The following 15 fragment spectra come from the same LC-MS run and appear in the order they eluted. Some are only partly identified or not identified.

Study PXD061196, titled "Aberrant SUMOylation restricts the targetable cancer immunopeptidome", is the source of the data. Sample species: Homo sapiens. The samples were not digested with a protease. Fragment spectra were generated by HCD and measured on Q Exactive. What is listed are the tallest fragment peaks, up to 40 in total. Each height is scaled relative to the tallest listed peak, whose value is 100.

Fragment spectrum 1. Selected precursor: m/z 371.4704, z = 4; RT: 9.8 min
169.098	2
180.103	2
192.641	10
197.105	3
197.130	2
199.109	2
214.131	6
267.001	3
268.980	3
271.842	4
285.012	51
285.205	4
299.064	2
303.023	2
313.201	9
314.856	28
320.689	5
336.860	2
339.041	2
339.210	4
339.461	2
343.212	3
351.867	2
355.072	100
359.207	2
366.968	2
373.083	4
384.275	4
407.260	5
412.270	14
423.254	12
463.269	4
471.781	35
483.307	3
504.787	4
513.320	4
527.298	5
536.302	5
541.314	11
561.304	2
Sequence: GRVVEPKRAVSRE, near certain, 99%
Backbone bonds with an ion: 7 of 12
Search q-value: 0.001
Fragment matches:
169.098	2	none
180.103	2	none
192.641	10	none
197.105	3	b2-NH3
197.130	2	none
199.109	2	none
214.131	6	b2
267.001	3	none
268.980	3	none
271.842	4	none
285.012	51	none
285.205	4	a3
299.064	2	none
303.023	2	none
313.201	9	b3
314.856	28	y8(3+)
320.689	5	none
336.860	2	none
339.041	2	none
339.210	4	none
339.461	2	none
343.212	3	internal-VSR
351.867	2	none
355.072	100	none
359.207	2	y6(2+)
366.968	2	p-H2O(4+)
373.083	4	none
384.275	4	a4
407.260	5	none
412.270	14	b4
423.254	12	y7(2+)
463.269	4	y8-NH3(2+)
471.781	35	y8(2+)
483.307	3	none
504.787	4	none
513.320	4	a5
527.298	5	y9-H2O(2+)
536.302	5	y9(2+)
541.314	11	b5
561.304	2	y5

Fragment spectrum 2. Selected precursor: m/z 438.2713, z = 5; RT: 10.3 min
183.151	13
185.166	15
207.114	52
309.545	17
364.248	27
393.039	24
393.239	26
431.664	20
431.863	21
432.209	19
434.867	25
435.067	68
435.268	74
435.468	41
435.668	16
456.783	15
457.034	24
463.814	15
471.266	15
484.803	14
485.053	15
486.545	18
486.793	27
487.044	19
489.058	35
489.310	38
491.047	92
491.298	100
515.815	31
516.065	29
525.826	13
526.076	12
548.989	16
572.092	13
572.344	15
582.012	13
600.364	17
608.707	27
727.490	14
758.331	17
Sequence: SFKLNKKAASGEAKPKVKKAG, toss-up, 60%
Fragment matches:
183.151	13	none
185.166	15	none
207.114	52	a2
309.545	17	y9(3+)
364.248	27	y7(2+)
393.039	24	none
393.239	26	none
431.664	20	none
431.863	21	none
432.209	19	none
434.867	25	p-NH3(5+)
435.067	68	none
435.268	74	none
435.468	41	none
435.668	16	none
456.783	15	none
457.034	24	none
463.814	15	y9(2+)
471.266	15	none
484.803	14	none
485.053	15	none
486.545	18	none
486.793	27	none
487.044	19	none
489.058	35	none
489.310	38	none
491.047	92	none
491.298	100	none
515.815	31	none
516.065	29	none
525.826	13	none
526.076	12	none
548.989	16	none
572.092	13	none
572.344	15	none
582.012	13	none
600.364	17	y12(2+)
608.707	27	none
727.490	14	y7
758.331	17	none

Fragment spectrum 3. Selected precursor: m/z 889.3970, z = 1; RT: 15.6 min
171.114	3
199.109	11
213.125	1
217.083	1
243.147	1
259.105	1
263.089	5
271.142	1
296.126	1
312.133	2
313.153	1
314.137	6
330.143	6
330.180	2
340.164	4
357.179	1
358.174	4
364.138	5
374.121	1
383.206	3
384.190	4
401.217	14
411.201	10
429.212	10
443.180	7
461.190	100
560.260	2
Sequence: ASGGGVPTDE, very likely, 90%
Backbone bonds with an ion: 4 of 9
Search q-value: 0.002
Fragment matches:
171.114	3	internal-PT-CO
199.109	11	internal-PT
213.125	1	none
217.083	1	internal-TD
243.147	1	none
259.105	1	internal-SGGG
263.089	5	y2
271.142	1	internal-GGGV
296.126	1	internal-PTD-H2O
312.133	2	b5-H2O
313.153	1	none
314.137	6	internal-PTD
330.143	6	b5
330.180	2	none
340.164	4	none
357.179	1	none
358.174	4	none
364.138	5	y3
374.121	1	none
383.206	3	none
384.190	4	none
401.217	14	a6
411.201	10	b6-H2O
429.212	10	b6
443.180	7	y4-H2O
461.190	100	y4
560.260	2	y5

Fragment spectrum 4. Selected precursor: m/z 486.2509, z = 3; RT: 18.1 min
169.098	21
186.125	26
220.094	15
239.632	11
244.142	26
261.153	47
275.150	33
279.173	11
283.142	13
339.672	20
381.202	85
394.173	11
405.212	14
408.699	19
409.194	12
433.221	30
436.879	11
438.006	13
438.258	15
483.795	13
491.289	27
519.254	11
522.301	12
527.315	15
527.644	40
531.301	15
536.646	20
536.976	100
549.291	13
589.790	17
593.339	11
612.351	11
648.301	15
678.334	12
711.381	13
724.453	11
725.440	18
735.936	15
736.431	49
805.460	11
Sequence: SRHPAENGKSNFL, near certain, 99%
Backbone bonds with an ion: 6 of 12
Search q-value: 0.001
Fragment matches:
169.098	21	none
186.125	26	none
220.094	15	none
239.632	11	b4(2+)
244.142	26	b2
261.153	47	none
275.150	33	b5(2+)
279.173	11	y2
283.142	13	none
339.672	20	b6(2+)
381.202	85	b3
394.173	11	none
405.212	14	none
408.699	19	none
409.194	12	none
433.221	30	none
436.879	11	none
438.006	13	none
438.258	15	none
483.795	13	none
491.289	27	none
519.254	11	none
522.301	12	none
527.315	15	none
527.644	40	none
531.301	15	none
536.646	20	none
536.976	100	none
549.291	13	b5
589.790	17	b11(2+)
593.339	11	none
612.351	11	none
648.301	15	none
678.334	12	b6
711.381	13	none
724.453	11	none
725.440	18	none
735.936	15	none
736.431	49	none
805.460	11	none

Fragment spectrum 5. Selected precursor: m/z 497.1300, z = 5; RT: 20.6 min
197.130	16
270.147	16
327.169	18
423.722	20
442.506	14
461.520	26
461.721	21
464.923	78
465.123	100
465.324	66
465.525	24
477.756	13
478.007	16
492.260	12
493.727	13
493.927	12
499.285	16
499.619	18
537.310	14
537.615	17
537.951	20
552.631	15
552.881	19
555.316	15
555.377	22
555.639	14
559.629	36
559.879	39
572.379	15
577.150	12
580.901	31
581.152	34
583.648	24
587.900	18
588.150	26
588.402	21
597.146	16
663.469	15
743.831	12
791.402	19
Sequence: PVKKLVVKGGKKKKQVLKFTLD, toss-up, 60%
Fragment matches:
197.130	16	b2
270.147	16	none
327.169	18	none
423.722	20	none
442.506	14	none
461.520	26	none
461.721	21	none
464.923	78	none
465.123	100	none
465.324	66	none
465.525	24	none
477.756	13	none
478.007	16	none
492.260	12	none
493.727	13	p-NH3(5+)
493.927	12	p-NH3(5+) iso1
499.285	16	none
499.619	18	none
537.310	14	none
537.615	17	none
537.951	20	none
552.631	15	none
552.881	19	none
555.316	15	none
555.377	22	none
555.639	14	none
559.629	36	none
559.879	39	none
572.379	15	none
577.150	12	none
580.901	31	none
581.152	34	none
583.648	24	none
587.900	18	none
588.150	26	none
588.402	21	none
597.146	16	none
663.469	15	none
743.831	12	none
791.402	19	none

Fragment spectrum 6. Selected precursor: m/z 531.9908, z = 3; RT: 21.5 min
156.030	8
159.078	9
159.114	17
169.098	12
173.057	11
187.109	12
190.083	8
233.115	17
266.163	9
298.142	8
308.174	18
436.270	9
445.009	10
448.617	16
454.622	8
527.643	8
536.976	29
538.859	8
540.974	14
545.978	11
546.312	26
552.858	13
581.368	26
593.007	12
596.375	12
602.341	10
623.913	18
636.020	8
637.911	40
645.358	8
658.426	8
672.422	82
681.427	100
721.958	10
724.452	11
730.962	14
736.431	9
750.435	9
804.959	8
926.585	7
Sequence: GIHKKVARTIGISVD, near certain, 99%
Backbone bonds with an ion: 7 of 14
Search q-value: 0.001
Fragment matches:
156.030	8	none
159.078	9	none
159.114	17	internal-SV-CO
169.098	12	internal-SV-H2O
173.057	11	none
187.109	12	internal-SV
190.083	8	none
233.115	17	y2
266.163	9	internal-HK
298.142	8	none
308.174	18	b3
436.270	9	b4
445.009	10	none
448.617	16	none
454.622	8	none
527.643	8	none
536.976	29	none
538.859	8	none
540.974	14	none
545.978	11	none
546.312	26	none
552.858	13	b10(2+)
581.368	26	b11(2+)
593.007	12	none
596.375	12	none
602.341	10	none
623.913	18	none
636.020	8	none
637.911	40	b12(2+)
645.358	8	none
658.426	8	none
672.422	82	b13-H2O(2+)
681.427	100	b13(2+)
721.958	10	b14-H2O(2+)
724.452	11	none
730.962	14	b14(2+)
736.431	9	none
750.435	9	none
804.959	8	none
926.585	7	none

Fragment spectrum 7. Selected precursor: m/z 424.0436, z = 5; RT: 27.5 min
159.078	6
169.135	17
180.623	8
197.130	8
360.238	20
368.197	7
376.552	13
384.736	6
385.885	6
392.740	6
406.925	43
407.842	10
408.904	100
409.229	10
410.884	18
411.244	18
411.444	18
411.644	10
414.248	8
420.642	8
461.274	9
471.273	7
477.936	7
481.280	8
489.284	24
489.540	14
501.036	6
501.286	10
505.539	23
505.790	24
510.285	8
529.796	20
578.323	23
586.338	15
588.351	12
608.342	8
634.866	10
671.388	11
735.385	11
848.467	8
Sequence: PPVKTKFGYHIIM[Oxidation]VEGRK, very likely, 90%
Backbone bonds with an ion: 7 of 17
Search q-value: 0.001
Fragment matches:
159.078	6	none
169.135	17	none
180.623	8	y3(2+)
197.130	8	none
360.238	20	y3
368.197	7	y6(2+)
376.552	13	none
384.736	6	none
385.885	6	b10(3+)
392.740	6	none
406.925	43	none
407.842	10	none
408.904	100	none
409.229	10	none
410.884	18	none
411.244	18	p-CH4SO(5+)
411.444	18	p-CH4SO(5+) iso1
411.644	10	p-CH4SO(5+) iso2
414.248	8	none
420.642	8	p-NH3(5+)
461.274	9	b12(3+)
471.273	7	y4-H2O
477.936	7	none
481.280	8	y8(2+)
489.284	24	y4
489.540	14	none
501.036	6	none
501.286	10	none
505.539	23	none
505.790	24	none
510.285	8	b13(3+)
529.796	20	none
578.323	23	b10(2+)
586.338	15	none
588.351	12	y5
608.342	8	y15(3+)
634.866	10	b11(2+)
671.388	11	y6-CH4SO
735.385	11	y6
848.467	8	y7

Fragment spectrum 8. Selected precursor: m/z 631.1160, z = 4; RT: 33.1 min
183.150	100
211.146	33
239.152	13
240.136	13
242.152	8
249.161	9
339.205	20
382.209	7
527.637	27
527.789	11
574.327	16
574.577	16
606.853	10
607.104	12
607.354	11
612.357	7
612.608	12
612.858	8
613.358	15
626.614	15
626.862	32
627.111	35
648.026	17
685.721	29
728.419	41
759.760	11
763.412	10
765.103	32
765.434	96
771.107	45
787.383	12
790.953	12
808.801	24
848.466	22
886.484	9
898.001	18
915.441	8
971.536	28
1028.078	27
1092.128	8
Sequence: PIQKLFVDKIREYKSKRQTSG, near certain, 99%
Backbone bonds with an ion: 10 of 20
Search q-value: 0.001
Fragment matches:
183.150	100	a2
211.146	33	b2
239.152	13	none
240.136	13	none
242.152	8	internal-IQ
249.161	9	none
339.205	20	b3
382.209	7	y7(2+)
527.637	27	y13(3+)
527.789	11	y9(2+)
574.327	16	none
574.577	16	none
606.853	10	y20(4+)
607.104	12	y20(4+) iso1
607.354	11	y20(4+) iso2
612.357	7	none
612.608	12	none
612.858	8	none
613.358	15	none
626.614	15	p-H2O(4+)
626.862	32	p-NH3(4+)
627.111	35	p-NH3(4+) iso1
648.026	17	y16(3+)
685.721	29	y17(3+)
728.419	41	y18(3+)
759.760	11	none
763.412	10	y7
765.103	32	none
765.434	96	none
771.107	45	y19(3+)
787.383	12	none
790.953	12	y13(2+)
808.801	24	y20(3+)
848.466	22	y14(2+)
886.484	9	none
898.001	18	y15(2+)
915.441	8	none
971.536	28	y16(2+)
1028.078	27	y17(2+)
1092.128	8	y18(2+)

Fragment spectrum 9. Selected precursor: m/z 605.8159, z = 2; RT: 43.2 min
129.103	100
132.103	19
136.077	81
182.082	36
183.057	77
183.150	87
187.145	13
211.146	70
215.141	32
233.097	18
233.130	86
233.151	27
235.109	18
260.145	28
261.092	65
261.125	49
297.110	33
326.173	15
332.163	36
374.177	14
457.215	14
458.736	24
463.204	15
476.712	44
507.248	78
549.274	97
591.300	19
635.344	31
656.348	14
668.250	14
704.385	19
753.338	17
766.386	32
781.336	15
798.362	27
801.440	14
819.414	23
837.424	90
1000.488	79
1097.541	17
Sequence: LPYAMKPIDY, near certain, 99%
Backbone bonds with an ion: 9 of 9
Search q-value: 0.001
Fragment matches:
129.103	100	none
132.103	19	none
136.077	81	immonium Y
182.082	36	y1
183.057	77	none
183.150	87	a2
187.145	13	none
211.146	70	b2
215.141	32	none
233.097	18	none
233.130	86	internal-PY-CO
233.151	27	none
235.109	18	internal-YA
260.145	28	internal-MK
261.092	65	none
261.125	49	internal-PY
297.110	33	y2
326.173	15	internal-PID
332.163	36	internal-PYA
374.177	14	none
457.215	14	none
458.736	24	none
463.204	15	internal-PYAM
476.712	44	none
507.248	78	y4
549.274	97	y9(2+)
591.300	19	internal-PYAMK
635.344	31	y5
656.348	14	none
668.250	14	none
704.385	19	b6
753.338	17	none
766.386	32	y6
781.336	15	none
798.362	27	none
801.440	14	b7
819.414	23	y7-H2O
837.424	90	y7
1000.488	79	y8
1097.541	17	y9

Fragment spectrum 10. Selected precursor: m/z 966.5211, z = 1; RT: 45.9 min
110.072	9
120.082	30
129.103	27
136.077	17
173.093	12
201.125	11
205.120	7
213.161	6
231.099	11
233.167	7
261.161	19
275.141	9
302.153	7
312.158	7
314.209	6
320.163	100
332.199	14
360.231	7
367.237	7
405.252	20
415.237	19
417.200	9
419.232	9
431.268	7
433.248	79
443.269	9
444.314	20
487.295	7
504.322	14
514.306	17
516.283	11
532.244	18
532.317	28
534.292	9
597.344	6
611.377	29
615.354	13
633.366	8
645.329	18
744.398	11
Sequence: TAFLVTESV, near certain, 99%
Backbone bonds with an ion: 6 of 8
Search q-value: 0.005
Fragment matches:
110.072	9	none
120.082	30	immonium F
129.103	27	none
136.077	17	none
173.093	12	b2
201.125	11	internal-VT
205.120	7	y2
213.161	6	internal-LV
231.099	11	internal-TE
233.167	7	internal-FL-CO
261.161	19	internal-FL
275.141	9	none
302.153	7	none
312.158	7	none
314.209	6	internal-LVT
320.163	100	b3
332.199	14	internal-AFL
360.231	7	internal-FLV
367.237	7	none
405.252	20	a4
415.237	19	b4-H2O
417.200	9	y4-H2O
419.232	9	none
431.268	7	internal-AFLV
433.248	79	b4
443.269	9	none
444.314	20	none
487.295	7	none
504.322	14	a5
514.306	17	b5-H2O
516.283	11	none
532.244	18	none
532.317	28	b5
534.292	9	none
597.344	6	none
611.377	29	none
615.354	13	b6-H2O
633.366	8	b6
645.329	18	none
744.398	11	b7-H2O

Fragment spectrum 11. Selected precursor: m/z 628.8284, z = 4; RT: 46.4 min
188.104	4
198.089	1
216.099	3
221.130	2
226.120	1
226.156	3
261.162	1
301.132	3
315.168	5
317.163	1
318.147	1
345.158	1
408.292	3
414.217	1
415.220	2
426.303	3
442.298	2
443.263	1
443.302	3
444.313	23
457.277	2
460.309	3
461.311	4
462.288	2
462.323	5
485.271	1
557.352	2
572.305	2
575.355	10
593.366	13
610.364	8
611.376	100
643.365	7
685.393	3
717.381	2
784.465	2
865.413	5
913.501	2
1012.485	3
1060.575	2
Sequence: NTFPTFKFEDPKFEVIEKPQA, very likely, 90%
Backbone bonds with an ion: 10 of 20
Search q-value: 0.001
Fragment matches:
188.104	4	a2
198.089	1	b2-H2O
216.099	3	b2
221.130	2	none
226.120	1	none
226.156	3	none
261.162	1	none
301.132	3	none
315.168	5	y3
317.163	1	none
318.147	1	none
345.158	1	b3-H2O
408.292	3	none
414.217	1	none
415.220	2	none
426.303	3	none
442.298	2	none
443.263	1	y4
443.302	3	none
444.313	23	none
457.277	2	none
460.309	3	none
461.311	4	none
462.288	2	none
462.323	5	none
485.271	1	none
557.352	2	none
572.305	2	y5
575.355	10	none
593.366	13	none
610.364	8	none
611.376	100	none
643.365	7	y11(2+)
685.393	3	y6
717.381	2	y18(3+)
784.465	2	y7
865.413	5	none
913.501	2	y8
1012.485	3	none
1060.575	2	y9

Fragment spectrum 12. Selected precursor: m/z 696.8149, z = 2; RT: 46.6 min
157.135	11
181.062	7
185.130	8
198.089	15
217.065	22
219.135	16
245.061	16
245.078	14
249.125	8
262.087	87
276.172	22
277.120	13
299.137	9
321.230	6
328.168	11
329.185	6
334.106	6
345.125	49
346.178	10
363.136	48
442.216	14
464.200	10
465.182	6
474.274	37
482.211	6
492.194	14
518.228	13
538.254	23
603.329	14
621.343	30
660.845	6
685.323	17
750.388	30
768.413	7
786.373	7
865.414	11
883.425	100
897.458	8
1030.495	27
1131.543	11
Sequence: M[Oxidation]NTFPTFKFED, near certain, 99%
Backbone bonds with an ion: 6 of 10
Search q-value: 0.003
Fragment matches:
157.135	11	none
181.062	7	none
185.130	8	none
198.089	15	b2-CH4SO
217.065	22	none
219.135	16	none
245.061	16	b2-NH3
245.078	14	y2-H2O
249.125	8	internal-TF
262.087	87	b2
276.172	22	internal-FK
277.120	13	internal-FE
299.137	9	b3-CH4SO
321.230	6	none
328.168	11	internal-TFP-H2O
329.185	6	none
334.106	6	none
345.125	49	b3-H2O
346.178	10	internal-TFP
363.136	48	b3
442.216	14	y7(2+)
464.200	10	none
465.182	6	none
474.274	37	internal-PTFK
482.211	6	none
492.194	14	b4-H2O
518.228	13	none
538.254	23	y4
603.329	14	none
621.343	30	internal-PTFKF
660.845	6	none
685.323	17	y5
750.388	30	internal-PTFKFE
768.413	7	none
786.373	7	y6
865.414	11	y7-H2O
883.425	100	y7
897.458	8	none
1030.495	27	y8
1131.543	11	y9

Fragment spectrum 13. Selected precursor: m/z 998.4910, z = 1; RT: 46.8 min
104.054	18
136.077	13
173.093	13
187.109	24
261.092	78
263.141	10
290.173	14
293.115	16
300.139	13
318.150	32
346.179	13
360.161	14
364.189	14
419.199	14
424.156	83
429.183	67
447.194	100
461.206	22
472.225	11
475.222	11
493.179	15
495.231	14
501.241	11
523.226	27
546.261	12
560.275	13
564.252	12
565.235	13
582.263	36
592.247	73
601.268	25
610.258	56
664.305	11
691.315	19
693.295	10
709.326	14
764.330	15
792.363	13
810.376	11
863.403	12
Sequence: SVMEYVTAV, near certain, 99%
Backbone bonds with an ion: 6 of 8
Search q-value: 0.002
Fragment matches:
104.054	18	immonium M
136.077	13	immonium Y
173.093	13	internal-TA
187.109	24	b2
261.092	78	internal-ME
263.141	10	internal-YV
290.173	14	y3
293.115	16	internal-EY
300.139	13	none
318.150	32	b3
346.179	13	internal-YVT-H2O
360.161	14	internal-VME
364.189	14	internal-YVT
419.199	14	a4
424.156	83	internal-MEY
429.183	67	b4-H2O
447.194	100	b4
461.206	22	none
472.225	11	none
475.222	11	none
493.179	15	none
495.231	14	none
501.241	11	none
523.226	27	internal-VMEY
546.261	12	none
560.275	13	none
564.252	12	none
565.235	13	none
582.263	36	a5
592.247	73	b5-H2O
601.268	25	none
610.258	56	b5
664.305	11	none
691.315	19	b6-H2O
693.295	10	none
709.326	14	b6
764.330	15	none
792.363	13	b7-H2O
810.376	11	b7
863.403	12	b8-H2O

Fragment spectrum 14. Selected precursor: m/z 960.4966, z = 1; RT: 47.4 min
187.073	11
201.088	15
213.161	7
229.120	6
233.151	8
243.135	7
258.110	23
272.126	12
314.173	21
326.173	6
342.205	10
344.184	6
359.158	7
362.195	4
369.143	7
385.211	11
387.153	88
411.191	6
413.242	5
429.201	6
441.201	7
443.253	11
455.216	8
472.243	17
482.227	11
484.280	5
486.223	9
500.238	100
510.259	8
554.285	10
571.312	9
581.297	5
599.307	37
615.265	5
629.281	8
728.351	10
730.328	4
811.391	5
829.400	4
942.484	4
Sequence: DAAELVETI, near certain, 99%
Backbone bonds with an ion: 7 of 8
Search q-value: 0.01
Fragment matches:
187.073	11	b2
201.088	15	internal-AE
213.161	7	internal-LV
229.120	6	internal-VE
233.151	8	y2
243.135	7	internal-EL
258.110	23	b3
272.126	12	internal-AAE
314.173	21	internal-AEL
326.173	6	none
342.205	10	internal-ELV
344.184	6	y3-H2O
359.158	7	a4
362.195	4	y3
369.143	7	b4-H2O
385.211	11	internal-AAEL
387.153	88	b4
411.191	6	none
413.242	5	internal-AELV
429.201	6	none
441.201	7	none
443.253	11	y4-H2O
455.216	8	none
472.243	17	a5
482.227	11	b5-H2O
484.280	5	none
486.223	9	none
500.238	100	b5
510.259	8	none
554.285	10	none
571.312	9	a6
581.297	5	b6-H2O
599.307	37	b6
615.265	5	none
629.281	8	none
728.351	10	b7
730.328	4	none
811.391	5	b8-H2O
829.400	4	b8
942.484	4	p-H2O

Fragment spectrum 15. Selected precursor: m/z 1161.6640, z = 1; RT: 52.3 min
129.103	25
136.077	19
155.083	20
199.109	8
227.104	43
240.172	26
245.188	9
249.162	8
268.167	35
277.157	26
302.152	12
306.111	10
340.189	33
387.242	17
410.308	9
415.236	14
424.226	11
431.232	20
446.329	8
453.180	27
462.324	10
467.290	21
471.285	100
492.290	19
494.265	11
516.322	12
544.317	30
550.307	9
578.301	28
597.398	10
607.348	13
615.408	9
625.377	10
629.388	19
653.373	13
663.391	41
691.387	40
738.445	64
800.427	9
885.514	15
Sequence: YLFPGIPELL, near certain, 99%
Backbone bonds with an ion: 5 of 9
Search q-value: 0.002
Fragment matches:
129.103	25	none
136.077	19	immonium Y
155.083	20	none
199.109	8	none
227.104	43	none
240.172	26	none
245.188	9	y2
249.162	8	a2
268.167	35	internal-PGI
277.157	26	b2
302.152	12	internal-FPG
306.111	10	none
340.189	33	internal-IPE
387.242	17	none
410.308	9	none
415.236	14	internal-LFPG
424.226	11	b3
431.232	20	none
446.329	8	none
453.180	27	none
462.324	10	none
467.290	21	none
471.285	100	y4
492.290	19	none
494.265	11	internal-PGIPE
516.322	12	none
544.317	30	none
550.307	9	a5
578.301	28	b5
597.398	10	none
607.348	13	internal-PGIPEL
615.408	9	none
625.377	10	none
629.388	19	none
653.373	13	none
663.391	41	a6
691.387	40	b6
738.445	64	y7
800.427	9	none
885.514	15	y8